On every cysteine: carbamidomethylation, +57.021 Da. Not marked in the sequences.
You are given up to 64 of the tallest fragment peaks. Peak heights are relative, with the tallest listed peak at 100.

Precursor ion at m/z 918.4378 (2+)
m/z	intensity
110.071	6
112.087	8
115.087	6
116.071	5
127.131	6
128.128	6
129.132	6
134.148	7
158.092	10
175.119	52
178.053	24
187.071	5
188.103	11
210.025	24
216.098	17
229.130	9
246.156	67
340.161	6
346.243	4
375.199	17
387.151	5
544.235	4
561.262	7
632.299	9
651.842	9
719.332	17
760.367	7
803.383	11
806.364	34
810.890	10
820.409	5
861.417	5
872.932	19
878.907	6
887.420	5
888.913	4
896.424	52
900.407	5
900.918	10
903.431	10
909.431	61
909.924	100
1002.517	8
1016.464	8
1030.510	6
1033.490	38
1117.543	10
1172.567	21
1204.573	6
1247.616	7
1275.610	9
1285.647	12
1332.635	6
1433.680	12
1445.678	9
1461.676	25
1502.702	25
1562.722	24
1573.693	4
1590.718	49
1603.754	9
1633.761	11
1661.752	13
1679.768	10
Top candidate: NTTGCLRNLSSAGEEAR
P(correct): 0.99
Next best: none
Elemental formula: C71H122N26O29S
Error: +1.0 ppm
Protein: Plakophilin-4 (Pkp4, Q68FH0)
Species: Mus musculus
Fragment ions:
909.924 → precursor-NH3^2
246.156 → y2
909.431 → precursor-H2O^2
175.119 → y1
1590.718 → b15
1033.490 → y10
806.364 → y8
1502.702 → y14-NH3
1461.676 → b14
1562.722 → a15
1172.567 → y11-NH3
216.098 → b2
719.332 → y7
375.199 → y3
1661.752 → b16
1433.680 → a14
1285.647 → y12-NH3
803.383 → b7
188.103 → a2
1633.761 → a16
158.092 → y1-NH3
810.890 → y15^2
1117.543 → b10
1603.754 → y15-NH3
632.299 → y6
229.130 → y2-NH3
1445.678 → y13-NH3
651.842 → y12^2
1275.610 → b12
1016.464 → y10-NH3
1002.517 → a9
112.087 → Imm-R-NH3
1247.616 → a12
561.262 → y5
760.367 → y14^2
1204.573 → b11
1030.510 → b9
1332.635 → b13
900.407 → b8-NH3
861.417 → y16^2
387.151 → int. AGEE
187.071 → int. GE
1573.693 → b15-NH3
544.235 → y5-NH3

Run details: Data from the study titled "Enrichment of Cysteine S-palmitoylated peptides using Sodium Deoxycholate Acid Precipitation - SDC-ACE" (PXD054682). Organisms in this study: Acyrthosiphon pisum and Mus musculus. Carbonate membrane enrichment, NEM blocking of free cysteines, Lys-C/trypsin digestion, TMTpro labelling, SDC acid precipitation, DTT de-palmitoylation and iodoacetamide alkylation, high-pH RP fractionation into 20 fractions; nanoLC C18, Orbitrap Exploris 480, HCD. Recorded for this sample: material: tissue membrane protein fraction (pooled TMT mix of six tissues); tmt channels: kidney, heart, brain, liver, brown adipose tissue, white adipose tissue (2 replicates each), tissue mixture; extract: SDC-ACE enriched de-palmitoylated peptides; method: TMTpro labelling, high pH RP fractionation, Orbitrap Exploris 480, HCD; fraction: high pH fraction 03. Protease for the digest: trypsin. Method used for fragmentation: HCD.